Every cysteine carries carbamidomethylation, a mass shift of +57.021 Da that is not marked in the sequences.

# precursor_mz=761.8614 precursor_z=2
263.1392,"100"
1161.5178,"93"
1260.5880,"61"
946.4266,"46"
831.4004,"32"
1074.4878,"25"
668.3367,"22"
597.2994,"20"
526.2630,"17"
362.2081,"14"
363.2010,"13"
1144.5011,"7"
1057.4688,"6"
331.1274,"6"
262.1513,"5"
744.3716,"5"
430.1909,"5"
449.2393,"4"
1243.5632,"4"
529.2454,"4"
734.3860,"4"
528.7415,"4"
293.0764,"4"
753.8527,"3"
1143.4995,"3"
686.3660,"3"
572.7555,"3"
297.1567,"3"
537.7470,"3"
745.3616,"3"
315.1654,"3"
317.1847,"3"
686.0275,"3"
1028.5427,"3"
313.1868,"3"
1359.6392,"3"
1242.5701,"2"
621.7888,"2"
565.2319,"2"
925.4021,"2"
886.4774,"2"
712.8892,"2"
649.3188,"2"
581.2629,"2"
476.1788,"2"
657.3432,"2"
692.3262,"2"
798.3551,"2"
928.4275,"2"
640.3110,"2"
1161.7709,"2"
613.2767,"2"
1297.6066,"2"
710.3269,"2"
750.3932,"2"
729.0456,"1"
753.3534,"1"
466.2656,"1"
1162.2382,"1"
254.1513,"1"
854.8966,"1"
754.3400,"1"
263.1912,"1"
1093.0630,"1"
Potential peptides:
* YVVSQDYAAYTSR [99%]
Mods: none
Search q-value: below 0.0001
Protein's organism: Myxococcus xanthus
Precursor neutral mass: 1521.708 Da
Annotation:
| m/z | ion |
|---|---|
| 262.1513 | y2+ |
| 363.2010 | y3+ |
| 526.2630 | y4+ |
| 597.2994 | y5+ |
| 668.3367 | y6+ |
| 831.4004 | y7+ |
| 946.4266 | y8+ |
| 1074.4878 | y9+ |
| 537.7470 | y9++ |
| 1161.5178 | y10+ |
| 581.2629 | y10++ |
| 1260.5880 | y11+ |
| 263.1392 | b2+ |
| 362.2081 | b3+ |
| 449.2393 | b4+ |
| 692.3262 | b6+ |
| 1057.4688 | y9-NH3+ |
| 528.7415 | y9-H2O++ |
| 1144.5011 | y10-NH3+ |
| 572.7555 | y10-NH3++ |
| 1242.5701 | y11-H2O+ |
| 621.7888 | y11-H2O++ |
| 1143.4995 | b10-NH3+ |
| 1243.5632 | b11-H2O+ |
| 753.3534 | precursor-NH3++ |
| 297.1567 | internal VSQ-H2O |
| 315.1654 | internal VSQ |
| 331.1274 | internal SQD |
| 430.1909 | internal VSQD |
| 529.2454 | y9-H2O++ isotope |

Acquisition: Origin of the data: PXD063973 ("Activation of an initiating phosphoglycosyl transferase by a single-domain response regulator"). Material from Myxococcus xanthus DK 1622 was analysed. Sample details: strain: DK1622 background; material: cells. Cleaved with trypsin. Fragmentation by HCD; spectra measured on Orbitrap Exploris 480.